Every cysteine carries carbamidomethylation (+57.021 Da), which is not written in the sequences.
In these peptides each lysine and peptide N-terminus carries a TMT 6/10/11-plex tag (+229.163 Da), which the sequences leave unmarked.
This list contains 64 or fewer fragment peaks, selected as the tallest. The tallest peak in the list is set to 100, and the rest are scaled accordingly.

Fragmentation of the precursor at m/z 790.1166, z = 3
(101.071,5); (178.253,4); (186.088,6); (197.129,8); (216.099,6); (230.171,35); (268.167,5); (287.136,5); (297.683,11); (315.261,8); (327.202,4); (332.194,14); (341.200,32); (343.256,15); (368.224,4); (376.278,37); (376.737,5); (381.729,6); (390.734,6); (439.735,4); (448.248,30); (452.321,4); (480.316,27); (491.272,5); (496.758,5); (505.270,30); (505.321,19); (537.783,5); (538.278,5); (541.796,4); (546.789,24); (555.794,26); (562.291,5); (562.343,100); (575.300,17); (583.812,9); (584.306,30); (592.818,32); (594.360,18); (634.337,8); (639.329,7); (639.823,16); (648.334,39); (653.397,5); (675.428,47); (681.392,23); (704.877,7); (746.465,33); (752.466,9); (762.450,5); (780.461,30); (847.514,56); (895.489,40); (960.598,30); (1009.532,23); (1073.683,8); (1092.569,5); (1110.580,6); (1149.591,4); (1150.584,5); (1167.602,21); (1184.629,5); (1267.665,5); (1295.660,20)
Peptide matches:
* IHNSVDNTGQIITALGEK | 99%
Modified residues: only the fixed ones
Formula: C97[13C]8H176N26[15N]2O33
Theoretical neutral mass: 2367.3164 Da
Error: +4.9 ppm
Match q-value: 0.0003
From protein: Methyl-accepting chemotaxis sensory transducer (Dhaf_4362, B8FVG5)
Location: 239-256
Taxon: Desulfitobacterium hafniense
Precursor neutral mass: 2367.328 Da
Order taken from the database: none
Peak assignments: 101.071 is imm. Q | 186.088 is int(GQ) | 216.099 is int(NT) | 230.171 is intact tag | 287.136 is int(TGQ) | 297.683 is b3^2+ | 315.261 is a1 | 332.194 is b4-H2O^2+ | 341.200 is b4^2+ | 343.256 is b1 | 376.278 is y1 | 381.729 is b5-H2O^2+ | 390.734 is b5^2+ | 439.735 is b6-NH3^2+ | 448.248 is b6^2+ | 452.321 is a2 | 480.316 is b2 | 496.758 is b7-NH3^2+ | 505.270 is b7^2+ | 505.321 is y2 | 546.789 is b8-H2O^2+ | 555.794 is b8^2+ | 562.343 is y3 | 575.300 is b9-H2O^2+ | 584.306 is b9^2+ | 594.360 is b3 | 639.329 is b10-H2O^2+ | 639.823 is b10-NH3^2+ | 648.334 is b10^2+ | 653.397 is a4 | 675.428 is y4 | 681.392 is b4 | 704.877 is b11^2+ | 746.465 is y5 | 752.466 is a5 | 762.450 is b5-H2O | 780.461 is b5 | 847.514 is y6 | 895.489 is b6 | 960.598 is y7 | 1009.532 is b7 | 1073.683 is y8 | 1092.569 is b8-H2O | 1110.580 is b8 | 1149.591 is b9-H2O | 1150.584 is b9-NH3 | 1167.602 is b9 | 1267.665 is a10 | 1295.660 is b10

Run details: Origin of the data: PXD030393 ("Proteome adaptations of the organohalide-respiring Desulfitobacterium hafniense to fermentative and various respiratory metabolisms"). Species of origin: Desulfitobacterium hafniense DCB-2. Recorded for this sample: strain: DCB-2; material: cells; extract: OFF-Gel peptide fraction; fraction: 05. Proteolytic enzyme: trypsin. The spectra come from Orbitrap Fusion Lumos, and fragmentation was by HCD.